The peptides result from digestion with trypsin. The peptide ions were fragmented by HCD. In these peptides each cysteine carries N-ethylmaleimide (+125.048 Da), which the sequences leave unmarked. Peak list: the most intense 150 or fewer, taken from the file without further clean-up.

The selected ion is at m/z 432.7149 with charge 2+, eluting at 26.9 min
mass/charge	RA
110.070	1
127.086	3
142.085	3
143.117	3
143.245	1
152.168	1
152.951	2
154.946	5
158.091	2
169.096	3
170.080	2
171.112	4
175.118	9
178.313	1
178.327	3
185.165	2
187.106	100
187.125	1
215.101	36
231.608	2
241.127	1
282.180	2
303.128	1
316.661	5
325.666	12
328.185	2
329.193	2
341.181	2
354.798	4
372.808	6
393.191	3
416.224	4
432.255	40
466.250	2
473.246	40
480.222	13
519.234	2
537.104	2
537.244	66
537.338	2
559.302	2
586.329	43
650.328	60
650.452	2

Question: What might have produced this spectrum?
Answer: DVLGSAM(+15.99)R
Reliability: 99%
Alternatives: n/a

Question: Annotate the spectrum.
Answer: 143.117 internal LG-CO, 158.091 y1-NH3, 171.112 internal LG, 175.118 y1, 187.106 a2, 215.101 b2, 231.608 y4-H2O²⁺, 316.661 y6-H2O²⁺, 325.666 y6²⁺, 328.185 b3, 329.193 y3-CH4SO, 393.191 y3, 416.224 y4-CH4SO, 473.246 y5-CH4SO, 480.222 y4, 519.234 y5-H2O, 537.244 y5, 586.329 y6-CH4SO, 650.328 y6